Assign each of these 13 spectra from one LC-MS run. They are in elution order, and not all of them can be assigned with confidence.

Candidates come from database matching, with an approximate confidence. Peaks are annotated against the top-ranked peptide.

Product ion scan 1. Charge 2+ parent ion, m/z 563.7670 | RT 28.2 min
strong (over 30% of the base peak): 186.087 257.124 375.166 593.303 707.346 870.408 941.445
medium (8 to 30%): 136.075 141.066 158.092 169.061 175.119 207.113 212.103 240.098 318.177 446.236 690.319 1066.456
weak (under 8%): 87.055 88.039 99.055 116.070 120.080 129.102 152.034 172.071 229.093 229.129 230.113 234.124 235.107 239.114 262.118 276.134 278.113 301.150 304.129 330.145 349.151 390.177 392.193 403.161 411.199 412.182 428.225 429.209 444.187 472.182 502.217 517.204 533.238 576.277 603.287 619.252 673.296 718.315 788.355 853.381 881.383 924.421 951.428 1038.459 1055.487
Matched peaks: 87.055 is Imm-N, 120.080 is Imm-F, 136.075 is Imm-Y, 158.092 is a(2), 169.061 is b(2)-NH3, 175.119 is y(1), 186.087 is b(2), 207.113 is int. AY-CO, 229.129 is a(3), 234.124 is int. NF-CO, 235.107 is int. AY, 239.114 is b(3)-H2O, 240.098 is b(3)-NH3, 257.124 is b(3), 262.118 is int. NF, 276.134 is int. FQ, 278.113 is int. YN, 301.150 is y(2)-NH3, 318.177 is y(2), 349.151 is int. NAY, 390.177 is int. NFQ, 403.161 is b(4)-NH3, 428.225 is y(3)-H2O, 429.209 is y(3)-NH3, 446.236 is y(3), 517.204 is b(5)-NH3, 533.238 is int. NFQE[Methyl], 576.277 is y(4)-NH3, 593.303 is y(4), 690.319 is y(5)-NH3, 707.346 is y(5), 853.381 is y(6)-NH3, 870.408 is y(6), 924.421 is y(7)-NH3, 941.445 is y(7), 1038.459 is y(8)-NH3, 1055.487 is y(8)
Proposed peptide: ANAYNFQE[Methyl]R, probability 90%
Mods: methylation on E8; Calculated monoisotopic mass: 1125.5203 Da; Precursor mass error: -0.8 ppm; Explained intensity: 82%; Observed mass: 1125.519 Da; Order not fixed by the main ion series: none

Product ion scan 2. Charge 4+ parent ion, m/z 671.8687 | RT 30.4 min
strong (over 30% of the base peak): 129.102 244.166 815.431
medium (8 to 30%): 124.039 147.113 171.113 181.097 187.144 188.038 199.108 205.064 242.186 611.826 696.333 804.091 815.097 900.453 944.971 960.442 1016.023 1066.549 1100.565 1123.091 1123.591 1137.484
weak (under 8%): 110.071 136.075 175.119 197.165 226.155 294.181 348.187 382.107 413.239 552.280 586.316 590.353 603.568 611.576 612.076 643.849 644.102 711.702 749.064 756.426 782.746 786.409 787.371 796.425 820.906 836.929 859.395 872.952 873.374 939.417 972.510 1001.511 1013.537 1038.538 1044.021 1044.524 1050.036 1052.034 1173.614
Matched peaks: 110.071 is Imm-H, 129.102 is y(1)-H2O, 147.113 is y(1), 226.155 is y(2)-H2O, 242.186 is b(2), 244.166 is y(2), 413.239 is int. PTIT, 611.576 is y(21)(4+), 611.826 is y(21)(4+) 13C, 612.076 is y(21)(4+) 13C2, 749.064 is y(19)(3+), 782.746 is y(20)(3+), 815.097 is y(21)(3+), 815.431 is y(21)(3+) 13C, 836.929 is y(13)(2+), 972.510 is y(16)(2+), 1016.023 is y(17)(2+), 1066.549 is y(18)(2+), 1123.091 is y(19)(2+), 1123.591 is y(19)(2+) 13C, 1173.614 is y(20)(2+)
Proposed peptide: IKPTITSSLAHHESNHFK[Carbamidomethyl]ELLPK, probability 10%; or IKPTITSSLAHHESNH[Carbamidomethyl]FKELLPK, probability 10%; or IKPTITSSLAHH[Carbamidomethyl]ESNHFKELLPK, probability 10%; or IKPTITSSLAH[Carbamidomethyl]HESNHFKELLPK, probability 10%; or none of these, probability 60%
Same sequence; the site is what is uncertain.
Observed mass: 2683.446 Da

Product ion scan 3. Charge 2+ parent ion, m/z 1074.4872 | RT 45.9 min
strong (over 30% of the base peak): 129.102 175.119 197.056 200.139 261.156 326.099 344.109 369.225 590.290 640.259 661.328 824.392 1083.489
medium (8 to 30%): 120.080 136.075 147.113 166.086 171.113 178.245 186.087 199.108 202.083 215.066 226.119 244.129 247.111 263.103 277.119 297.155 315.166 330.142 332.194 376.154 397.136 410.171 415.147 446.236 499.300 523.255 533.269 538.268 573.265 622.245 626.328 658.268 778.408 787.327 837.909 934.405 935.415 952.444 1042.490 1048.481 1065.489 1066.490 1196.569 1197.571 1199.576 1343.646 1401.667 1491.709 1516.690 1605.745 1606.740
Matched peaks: 120.080 is Imm-F, 129.102 is y(1)-H2O, 136.075 is Imm-Y, 147.113 is y(1), 186.087 is int. NA, 197.056 is b(2)-H2O, 200.139 is int. AK, 202.083 is int. SN, 215.066 is b(2), 244.129 is y(2)-NH3, 261.156 is y(2), 263.103 is int. DF, 315.166 is y(3)-NH3, 326.099 is b(3)-H2O, 330.142 is int. AGSN, 332.194 is y(3), 344.109 is b(3), 397.136 is b(4)-H2O, 410.171 is int. DFF, 415.147 is b(4), 446.236 is y(4), 523.255 is int. DFFL, 533.269 is y(5), 538.268 is int. KDFF, 573.265 is y(6)-NH3, 590.290 is y(6), 640.259 is b(6)-H2O, 658.268 is b(6), 661.328 is y(7), 787.327 is b(7)-H2O, 824.392 is y(8), 935.415 is y(9)-NH3, 952.444 is y(9), 1065.489 is b(9), 1083.489 is y(10), 1196.569 is y(11), 1197.571 is y(11) 13C, 1343.646 is y(12), 1605.745 is y(14), 1606.740 is y(14) 13C
Proposed peptide: [Acetyl]-DGEAKDFFLMQYAGSNANK, probability 85%; or none of these, probability 15%
Mods: acetylation on the N-terminus; Calculated monoisotopic mass: 2146.9630 Da; Precursor mass error: -1.5 ppm; Explained intensity: 74%; Observed mass: 2146.960 Da; Order not fixed by the main ion series: D1-G2

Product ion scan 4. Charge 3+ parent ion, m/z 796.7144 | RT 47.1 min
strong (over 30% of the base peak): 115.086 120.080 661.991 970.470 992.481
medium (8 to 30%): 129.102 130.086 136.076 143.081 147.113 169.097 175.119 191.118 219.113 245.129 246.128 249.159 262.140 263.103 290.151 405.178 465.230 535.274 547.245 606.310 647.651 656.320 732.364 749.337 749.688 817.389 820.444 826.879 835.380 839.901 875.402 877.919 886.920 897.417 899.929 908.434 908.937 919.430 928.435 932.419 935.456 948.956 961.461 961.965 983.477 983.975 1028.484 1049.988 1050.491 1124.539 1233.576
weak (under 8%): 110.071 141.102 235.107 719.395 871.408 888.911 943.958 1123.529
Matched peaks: 115.086 is a(2), 120.080 is Imm-F, 129.102 is y(1)-H2O, 130.086 is y(1)-NH3, 141.102 is int. PA-CO, 143.081 is b(2), 147.113 is y(1), 169.097 is int. PA, 191.118 is int. AF-CO, 219.113 is int. AF, 235.107 is int. FD-CO, 262.140 is y(2), 263.103 is int. FD, 290.151 is b(3), 405.178 is b(4), 535.274 is y(5), 606.310 is y(6), 719.395 is y(7), 820.444 is y(8), 871.408 is b(9)-H2O, 899.929 is y(17)-NH3(2+), 908.434 is y(17)(2+), 908.937 is y(17)(2+) 13C, 935.456 is y(18)-NH3(2+), 943.958 is y(18)(2+), 983.477 is y(19)-H2O(2+), 983.975 is y(19)-NH3(2+), 992.481 is y(19)(2+), 1049.988 is y(20)(2+), 1050.491 is y(20)(2+) 13C, 1123.529 is y(21)(2+)
Proposed peptide: AAFDPATNTLTLENATIATTADK + a potassium ion in place of a proton (+37.956 Da) (site open), probability 90%
Observed mass: 2387.121 Da

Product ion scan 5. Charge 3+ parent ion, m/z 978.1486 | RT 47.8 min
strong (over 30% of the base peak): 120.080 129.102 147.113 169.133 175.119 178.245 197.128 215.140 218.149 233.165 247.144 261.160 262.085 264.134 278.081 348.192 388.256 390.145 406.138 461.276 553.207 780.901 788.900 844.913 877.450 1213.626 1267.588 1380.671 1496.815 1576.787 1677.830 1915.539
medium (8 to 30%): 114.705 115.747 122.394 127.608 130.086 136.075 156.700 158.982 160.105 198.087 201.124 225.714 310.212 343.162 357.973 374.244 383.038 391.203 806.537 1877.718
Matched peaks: 120.080 is Imm-F, 129.102 is y(1)-H2O, 130.086 is y(1)-NH3, 136.075 is Imm-Y, 147.113 is y(1), 198.087 is b(2)-CH4SO, 201.124 is y(2)-NH3, 218.149 is y(2), 262.085 is b(2), 310.212 is int. PVL, 348.192 is int. TVF, 374.244 is int. FIL, 388.256 is y(4), 390.145 is b(3), 461.276 is int. TVFI, 553.207 is b(4), 788.900 is y(14)(2+), 1267.588 is y(11), 1380.671 is y(12), 1576.787 is y(14), 1677.830 is y(15)
Proposed peptide: M[Oxidation]NQYETVFILTPVLSDEQM[Dioxidation]KEAVAK, probability 35%; or none of these, probability 65%
Observed mass: 2931.424 Da

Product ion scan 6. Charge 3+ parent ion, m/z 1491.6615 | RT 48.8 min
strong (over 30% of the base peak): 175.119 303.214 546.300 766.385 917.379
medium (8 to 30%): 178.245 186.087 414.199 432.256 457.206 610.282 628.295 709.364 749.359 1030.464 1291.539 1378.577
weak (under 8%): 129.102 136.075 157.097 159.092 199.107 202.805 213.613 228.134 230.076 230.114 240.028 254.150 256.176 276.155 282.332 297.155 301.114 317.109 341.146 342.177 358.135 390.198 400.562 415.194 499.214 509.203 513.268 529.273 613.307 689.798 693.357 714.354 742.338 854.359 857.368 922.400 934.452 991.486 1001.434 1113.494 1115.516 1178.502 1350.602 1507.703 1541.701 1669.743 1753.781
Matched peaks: 129.102 is a(2), 136.075 is Imm-Y, 157.097 is b(2), 159.092 is Imm-W, 175.119 is y(1), 186.087 is int. AN, 199.107 is int. PT, 228.134 is b(3), 230.076 is int. ND, 230.114 is int. TQ, 301.114 is int. AND, 303.214 is y(2), 317.109 is int. NDS, 342.177 is b(4), 358.135 is int. GAND, 414.199 is int. PTSQ, 415.194 is int. TQGQ, 432.256 is y(3), 457.206 is b(5), 513.268 is int. PTSQV, 529.273 is y(4)-NH3, 546.300 is y(4), 628.295 is int. PTSQVD, 689.798 is y(11)(2+), 709.364 is y(5), 742.338 is b(8), 749.359 is y(6)-NH3, 766.385 is y(6), 917.379 is y(7), 1030.464 is y(8), 1113.494 is y(9)-CH4SO, 1291.539 is y(10), 1378.577 is y(11), 1541.701 is y(13)-CH4SO
Proposed peptide: VGANDSPTSQVDNDNKYWITQGQAMFNLSNM[Oxidation]LC[Trioxidation]GYNEKR, probability 40%; or none of these, probability 60%
Observed mass: 4471.963 Da

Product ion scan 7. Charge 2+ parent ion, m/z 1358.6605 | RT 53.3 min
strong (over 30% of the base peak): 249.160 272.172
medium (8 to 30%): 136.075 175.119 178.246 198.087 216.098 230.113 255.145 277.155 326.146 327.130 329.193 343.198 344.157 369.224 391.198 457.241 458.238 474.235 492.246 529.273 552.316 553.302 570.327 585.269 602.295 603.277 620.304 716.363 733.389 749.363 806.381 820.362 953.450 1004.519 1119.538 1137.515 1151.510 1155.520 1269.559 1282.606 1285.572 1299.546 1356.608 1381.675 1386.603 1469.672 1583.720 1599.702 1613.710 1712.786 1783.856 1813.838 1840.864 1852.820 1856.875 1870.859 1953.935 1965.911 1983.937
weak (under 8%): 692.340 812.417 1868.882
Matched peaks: 136.075 is Imm-Y, 175.119 is y(1), 198.087 is int. NT-H2O, 216.098 is int. NT, 230.113 is int. TQ, 249.160 is a(2), 255.145 is y(2)-NH3, 272.172 is y(2), 277.155 is b(2), 326.146 is int. NTQ-H2O, 343.198 is int. TQL, 344.157 is int. NTQ, 391.198 is b(3), 457.241 is int. INTQ, 458.238 is y(4), 474.235 is b(4)-H2O, 492.246 is b(4), 602.295 is b(5)-H2O, 603.277 is b(5)-NH3, 620.304 is b(5), 716.363 is b(6)-NH3, 733.389 is b(6), 1613.710 is y(14), 1712.786 is y(15), 1813.838 is y(16), 1870.859 is y(17), 1965.911 is y(18)-H2O, 1983.937 is y(18)
Proposed peptide: YINTQLLGTVNFSNWFGGYT[Dehydrated]GEPR, probability 65%; or YINTQLLGTVNFS[Dehydrated]NWFGGYTGEPR, probability 10%; or none of these, probability 25%
Same sequence; the site is what is uncertain.
Observed mass: 2715.306 Da

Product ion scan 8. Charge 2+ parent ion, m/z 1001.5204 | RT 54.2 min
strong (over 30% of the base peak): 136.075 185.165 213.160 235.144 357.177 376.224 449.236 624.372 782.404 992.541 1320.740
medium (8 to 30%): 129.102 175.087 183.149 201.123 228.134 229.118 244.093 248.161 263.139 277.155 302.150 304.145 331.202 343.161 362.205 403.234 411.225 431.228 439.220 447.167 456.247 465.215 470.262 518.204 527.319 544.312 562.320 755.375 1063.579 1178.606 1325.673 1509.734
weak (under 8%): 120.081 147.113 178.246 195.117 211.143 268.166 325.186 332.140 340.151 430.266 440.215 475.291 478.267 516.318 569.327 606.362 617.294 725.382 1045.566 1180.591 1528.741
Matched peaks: 120.081 is Imm-F, 129.102 is y(1)-H2O, 136.075 is Imm-Y, 147.113 is y(1), 183.149 is int. PI-CO, 185.165 is a(2), 201.123 is int. IS, 211.143 is int. PI, 213.160 is b(2), 235.144 is int. YV-CO, 248.161 is y(2), 263.139 is int. YV, 268.166 is int. PIG, 277.155 is int. LY, 302.150 is int. VW[Oxidation], 362.205 is y(3), 376.224 is b(3), 431.228 is y(4)-H2O, 449.236 is y(4), 465.215 is int. YVW[Oxidation], 475.291 is b(4), 544.312 is y(5)-H2O, 562.320 is y(5), 725.382 is y(6), 755.375 is y(13)-H2O(2+), 782.404 is y(7), 992.541 is y(9), 1045.566 is y(10)-H2O, 1063.579 is y(10), 1178.606 is y(11), 1325.673 is y(12), 1509.734 is y(13)-H2O
Proposed peptide: VLYVW[Oxidation]FDAPIGYISNTK, probability 90%
Mods: oxidation on W5; Calculated monoisotopic mass: 2001.0248 Da; Precursor mass error: +0.7 ppm; Explained intensity: 60%; Observed mass: 2001.026 Da; Order not fixed by the main ion series: V1-L2, P9-I10

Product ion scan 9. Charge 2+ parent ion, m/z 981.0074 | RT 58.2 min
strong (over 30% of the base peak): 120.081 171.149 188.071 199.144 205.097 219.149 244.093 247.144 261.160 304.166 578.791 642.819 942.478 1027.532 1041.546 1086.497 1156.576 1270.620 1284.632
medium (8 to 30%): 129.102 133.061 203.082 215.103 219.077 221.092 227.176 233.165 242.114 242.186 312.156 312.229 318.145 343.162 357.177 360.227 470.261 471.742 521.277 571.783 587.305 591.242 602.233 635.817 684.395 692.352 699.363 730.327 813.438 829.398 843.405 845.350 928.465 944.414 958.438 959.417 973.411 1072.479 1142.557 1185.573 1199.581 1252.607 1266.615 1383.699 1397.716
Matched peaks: no ion series assigned
Proposed peptide: unassigned
Observed mass: 1960.000 Da

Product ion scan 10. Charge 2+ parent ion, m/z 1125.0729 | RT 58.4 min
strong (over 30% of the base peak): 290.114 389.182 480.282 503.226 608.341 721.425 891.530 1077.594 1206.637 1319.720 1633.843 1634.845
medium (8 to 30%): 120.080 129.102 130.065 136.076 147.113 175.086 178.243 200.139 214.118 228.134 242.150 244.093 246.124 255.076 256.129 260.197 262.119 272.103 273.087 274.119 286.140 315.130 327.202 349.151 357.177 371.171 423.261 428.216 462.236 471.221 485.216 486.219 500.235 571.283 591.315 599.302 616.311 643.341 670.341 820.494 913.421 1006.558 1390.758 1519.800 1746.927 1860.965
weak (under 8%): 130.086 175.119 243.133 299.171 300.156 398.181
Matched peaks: 129.102 is y(1)-H2O, 130.086 is y(1)-NH3, 136.076 is Imm-Y, 147.113 is y(1), 200.139 is int. NI-CO, 214.118 is int. VN, 228.134 is int. NI, 242.150 is int. IQ, 243.133 is int. LE, 244.093 is int. NE, 260.197 is y(2), 262.119 is a(2), 272.103 is b(2)-H2O, 286.140 is int. DAV, 290.114 is b(2), 299.171 is int. IQG, 315.130 is int. NEA, 327.202 is int. VNI, 349.151 is int. QGY, 357.177 is int. INE, 371.171 is b(3)-H2O, 389.182 is b(3), 423.261 is y(3), 428.216 is int. INEA, 462.236 is int. IQGY, 471.221 is int. NINE, 480.282 is y(4), 485.216 is b(4)-H2O, 503.226 is b(4), 591.315 is y(5)-NH3, 608.341 is y(5), 616.311 is b(5), 721.425 is y(6), 820.494 is y(7), 891.530 is y(8), 1006.558 is y(9), 1077.594 is y(10), 1206.637 is y(11), 1319.720 is y(12), 1390.758 is y(13), 1519.800 is y(14), 1633.843 is y(15), 1634.845 is y(15) 13C, 1746.927 is y(16), 1860.965 is y(17)
Proposed peptide: SW[Oxidation]VNINEALEADAVIQGYIK, probability 75%; or none of these, probability 25%
Observed mass: 2248.131 Da

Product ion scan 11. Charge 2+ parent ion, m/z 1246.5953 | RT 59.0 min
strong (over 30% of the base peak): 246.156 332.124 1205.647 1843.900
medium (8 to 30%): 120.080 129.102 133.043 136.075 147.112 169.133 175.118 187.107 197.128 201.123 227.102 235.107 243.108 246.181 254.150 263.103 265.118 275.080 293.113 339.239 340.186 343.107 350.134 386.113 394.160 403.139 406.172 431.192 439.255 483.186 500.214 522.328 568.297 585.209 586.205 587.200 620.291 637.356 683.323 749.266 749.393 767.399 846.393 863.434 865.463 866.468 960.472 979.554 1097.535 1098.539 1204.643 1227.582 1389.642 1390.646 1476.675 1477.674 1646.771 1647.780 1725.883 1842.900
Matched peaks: 120.080 is Imm-F, 136.075 is Imm-Y, 175.118 is y(1), 187.107 is b(2), 246.156 is y(2), 254.150 is int. PVG, 431.192 is b(4)-H2O, 749.393 is y(6), 1098.539 is y(9), 1227.582 is y(10), 1390.646 is y(11), 1477.674 is y(12), 1647.780 is y(14), 1843.900 is y(16)
Proposed peptide: SVDFSIPVGLSYEYAN[Deamidated]FQLDAR, probability 65%; or none of these, probability 35%
Observed mass: 2491.176 Da

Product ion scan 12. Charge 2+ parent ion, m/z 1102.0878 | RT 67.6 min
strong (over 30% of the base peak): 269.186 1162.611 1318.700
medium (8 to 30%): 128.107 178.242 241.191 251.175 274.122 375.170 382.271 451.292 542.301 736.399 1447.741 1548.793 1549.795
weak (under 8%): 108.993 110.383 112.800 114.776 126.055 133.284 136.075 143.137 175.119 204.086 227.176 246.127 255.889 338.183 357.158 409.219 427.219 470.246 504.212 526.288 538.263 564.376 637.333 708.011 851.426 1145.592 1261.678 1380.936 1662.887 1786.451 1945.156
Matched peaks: 128.107 is a(1), 136.075 is Imm-Y, 175.119 is y(1), 227.176 is int. II, 241.191 is a(2), 246.127 is int. IC[Carbamidomethyl]-CO, 251.175 is b(2)-H2O, 269.186 is b(2), 274.122 is int. IC[Carbamidomethyl], 338.183 is y(2), 357.158 is int. C[Carbamidomethyl]IT-H2O, 375.170 is int. C[Carbamidomethyl]IT, 382.271 is b(3), 409.219 is y(3), 427.219 is int. PTLD, 504.212 is int. C[Carbamidomethyl]ITE, 526.288 is int. PTLDV, 538.263 is y(4), 542.301 is b(4), 637.333 is y(5), 736.399 is y(6), 851.426 is y(7), 1145.592 is y(10)-NH3, 1162.611 is y(10), 1261.678 is y(11), 1318.700 is y(12), 1447.741 is y(13), 1548.793 is y(14), 1549.795 is y(14) 13C
Proposed peptide: [Acetyl]-LIIC[Carbamidomethyl]ITEGVPTLDVVEAYR, probability 85%; or none of these, probability 15%
Mods: acetylation on the N-terminus and carbamidomethylation on C4; Calculated monoisotopic mass: 2202.1606 Da; Precursor mass error: +0.2 ppm; Explained intensity: 80%; Observed mass: 2202.161 Da; Order not fixed by the main ion series: L1-I2, P10-L12

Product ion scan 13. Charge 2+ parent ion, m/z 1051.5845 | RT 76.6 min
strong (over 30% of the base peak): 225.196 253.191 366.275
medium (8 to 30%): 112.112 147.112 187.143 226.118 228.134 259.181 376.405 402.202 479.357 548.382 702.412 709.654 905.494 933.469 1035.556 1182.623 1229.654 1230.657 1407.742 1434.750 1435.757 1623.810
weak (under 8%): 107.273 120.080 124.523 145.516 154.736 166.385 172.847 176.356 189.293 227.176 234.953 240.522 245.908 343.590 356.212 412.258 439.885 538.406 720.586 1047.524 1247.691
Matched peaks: 112.112 is a(1), 120.080 is Imm-F, 147.112 is y(1), 225.196 is a(2), 226.118 is int. PQ, 227.176 is int. IL, 228.134 is int. NL, 253.191 is b(2), 366.275 is b(3), 479.357 is b(4), 548.382 is b(5)-H2O, 702.412 is y(6), 1035.556 is y(8), 1182.623 is y(9), 1407.742 is y(11), 1623.810 is y(13)
Proposed peptide: [Delta:H(2)C(2)]-LILLSEPQFWFNLNTLK, probability 85%; or none of these, probability 15%
Mods: an acetaldehyde adduct on the N-terminus; Calculated monoisotopic mass: 2101.1612 Da; Precursor mass error: -3.2 ppm; Explained intensity: 61%; Observed mass: 2101.154 Da; Order not fixed by the main ion series: L1-I2, S5-E6, P7-Q8, W10-F11, N12-L16

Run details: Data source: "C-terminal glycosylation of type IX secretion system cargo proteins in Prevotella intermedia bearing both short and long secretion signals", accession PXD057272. Organism of origin: Prevotella intermedia ATCC 25611 = DSM 20706. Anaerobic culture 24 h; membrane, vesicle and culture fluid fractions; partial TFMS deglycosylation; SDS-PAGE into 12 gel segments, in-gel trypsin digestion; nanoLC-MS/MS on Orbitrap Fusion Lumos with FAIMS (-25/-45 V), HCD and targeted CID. Recorded for this sample: strain: ATCC 25611; medium: brain-heart infusion and tryptic soy broth with hemin, vitamin K and cysteine; time: 24 h growth. The proteins underwent trypsin digestion. Run on Orbitrap Fusion Lumos.